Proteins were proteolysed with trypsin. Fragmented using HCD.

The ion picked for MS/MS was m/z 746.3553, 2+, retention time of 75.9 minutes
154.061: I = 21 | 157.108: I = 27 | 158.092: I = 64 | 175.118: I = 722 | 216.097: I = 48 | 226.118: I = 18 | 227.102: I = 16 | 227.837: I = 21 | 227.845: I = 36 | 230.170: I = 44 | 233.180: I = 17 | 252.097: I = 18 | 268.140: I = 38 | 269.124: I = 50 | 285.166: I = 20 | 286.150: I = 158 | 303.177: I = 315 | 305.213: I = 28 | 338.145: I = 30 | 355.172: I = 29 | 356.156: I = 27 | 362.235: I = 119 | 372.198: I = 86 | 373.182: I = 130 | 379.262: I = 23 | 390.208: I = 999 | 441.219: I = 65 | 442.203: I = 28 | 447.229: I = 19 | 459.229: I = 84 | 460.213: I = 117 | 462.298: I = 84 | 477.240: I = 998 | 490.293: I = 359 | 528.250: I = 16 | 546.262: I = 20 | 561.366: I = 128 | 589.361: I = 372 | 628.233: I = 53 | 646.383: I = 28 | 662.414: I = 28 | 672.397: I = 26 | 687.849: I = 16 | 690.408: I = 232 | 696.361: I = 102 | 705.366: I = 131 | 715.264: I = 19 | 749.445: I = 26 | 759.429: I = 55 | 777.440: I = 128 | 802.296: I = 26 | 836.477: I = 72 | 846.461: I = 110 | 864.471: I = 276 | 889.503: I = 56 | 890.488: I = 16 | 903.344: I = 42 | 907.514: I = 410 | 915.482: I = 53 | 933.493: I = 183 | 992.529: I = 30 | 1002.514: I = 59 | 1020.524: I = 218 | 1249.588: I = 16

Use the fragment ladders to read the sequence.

The precursor ion (m/z 746.3553, charge 2+) has a neutral mass of 1490.696 Da.

The y series goes from the C-terminus, and its starting value is water plus a proton (19.018):
y1 175.118: +156.100 = R
y2 303.177: +128.059 = Q
y3 390.208: +87.031 = S
y4 477.240: +87.032 = S
y5 628.233: +150.993 = C(+47.98)
y6 715.264: +87.031 = S
y7 802.296: +87.032 = S
y8 903.344: +101.048 = T
Step from the final y ion to the whole peptide (MH+): 588.36 = a gap that fits Q + R, after taking off the terminal +304.21 (order open)

Series: b; read from: N-terminus; start: a proton (1.007):
b1 362.235: +361.228 = G with the terminal +304.21
b2 490.293: +128.058 = Q
b3 589.361: +99.068 = V
b4 690.408: +101.047 = T
b5 777.440: +87.032 = S
b6 864.471: +87.031 = S

Matched peptide: (+304.21)-GQVTSSC(+47.98)SSQR. Calculated mass: 1490.696 Da.

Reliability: strong, 90%
Peak annotations:
157.108	y1-H2O
158.092	y1-NH3
175.118	y1
216.097	int(SQ)
285.166	y2-H2O
286.150	y2-NH3
303.177	y2
305.213	cleaved tag
362.235	b1
372.198	y3-H2O
373.182	y3-NH3
390.208	y3
459.229	y4-H2O
460.213	y4-NH3
462.298	a2
477.240	y4
490.293	b2
561.366	a3
589.361	b3
628.233	y5
662.414	a4
672.397	b4-H2O
690.408	b4
715.264	y6
749.445	a5
759.429	b5-H2O
777.440	b5
802.296	y7
836.477	a6
846.461	b6-H2O
864.471	b6
903.344	y8